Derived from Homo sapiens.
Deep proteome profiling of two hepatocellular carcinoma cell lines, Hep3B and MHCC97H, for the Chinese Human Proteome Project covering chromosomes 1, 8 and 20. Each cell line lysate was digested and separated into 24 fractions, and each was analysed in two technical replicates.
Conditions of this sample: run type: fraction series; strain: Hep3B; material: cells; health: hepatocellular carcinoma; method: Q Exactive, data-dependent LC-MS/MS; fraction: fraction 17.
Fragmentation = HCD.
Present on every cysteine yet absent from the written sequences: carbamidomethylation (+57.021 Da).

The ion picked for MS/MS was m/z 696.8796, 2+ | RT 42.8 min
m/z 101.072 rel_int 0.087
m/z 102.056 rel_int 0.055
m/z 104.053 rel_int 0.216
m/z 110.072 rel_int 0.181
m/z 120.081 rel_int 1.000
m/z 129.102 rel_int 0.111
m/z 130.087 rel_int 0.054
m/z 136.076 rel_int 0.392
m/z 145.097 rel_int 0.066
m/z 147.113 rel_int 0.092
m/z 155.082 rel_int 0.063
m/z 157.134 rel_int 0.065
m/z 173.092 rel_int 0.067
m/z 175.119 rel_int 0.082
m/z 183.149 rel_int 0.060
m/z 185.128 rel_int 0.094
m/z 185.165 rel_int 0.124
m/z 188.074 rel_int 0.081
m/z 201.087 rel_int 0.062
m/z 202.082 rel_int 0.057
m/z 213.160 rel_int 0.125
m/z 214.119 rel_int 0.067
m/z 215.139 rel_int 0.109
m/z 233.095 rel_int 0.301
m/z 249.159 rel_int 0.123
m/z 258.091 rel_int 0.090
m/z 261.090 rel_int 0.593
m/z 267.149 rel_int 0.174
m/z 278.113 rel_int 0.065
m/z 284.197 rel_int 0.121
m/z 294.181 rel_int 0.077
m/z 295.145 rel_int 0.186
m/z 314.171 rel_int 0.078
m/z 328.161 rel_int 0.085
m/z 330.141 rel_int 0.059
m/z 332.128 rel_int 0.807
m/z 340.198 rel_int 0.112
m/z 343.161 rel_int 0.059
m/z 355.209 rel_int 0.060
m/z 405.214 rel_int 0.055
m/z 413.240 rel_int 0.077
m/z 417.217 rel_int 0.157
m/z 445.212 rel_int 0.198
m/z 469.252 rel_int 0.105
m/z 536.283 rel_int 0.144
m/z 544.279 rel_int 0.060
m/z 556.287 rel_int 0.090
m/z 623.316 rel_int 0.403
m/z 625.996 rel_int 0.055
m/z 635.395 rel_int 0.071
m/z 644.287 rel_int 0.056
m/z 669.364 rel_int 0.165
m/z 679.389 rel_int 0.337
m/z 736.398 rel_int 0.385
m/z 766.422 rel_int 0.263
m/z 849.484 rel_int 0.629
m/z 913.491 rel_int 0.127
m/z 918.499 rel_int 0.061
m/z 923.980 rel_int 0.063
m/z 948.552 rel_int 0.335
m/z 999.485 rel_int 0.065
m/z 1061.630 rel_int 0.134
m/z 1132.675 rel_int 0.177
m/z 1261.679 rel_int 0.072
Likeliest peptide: MEALVLISNQFK, probability 0.99
Calculated monoisotopic mass: 1391.7483 Da
Precursor error: -2.6 ppm
Matched intensity: 66%
Species: Homo sapiens
Neutral mass: 1391.745 Da
Peaks accounted for:
120.08 imm F
332.13 b3
849.48 y7
261.09 b2
623.32 y5
736.40 y6
948.55 y8
233.10 a2
104.05 imm M
445.21 b4
1132.68 y10
417.22 a4
536.28 y4
1061.63 y9
213.16 int LV
185.17 int LV-CO
284.20 int ALV
129.10 y1-H2O
185.13 int AL
147.11 y1
101.07 imm Q
314.17 int EAL
413.24 int EALV
294.18 y2
173.09 int EA-CO
157.13 int AL-CO
201.09 int EA
544.28 b5
330.14 int SNQ
202.08 int SN
405.21 y3-NH3
102.06 imm E
130.09 y1-NH3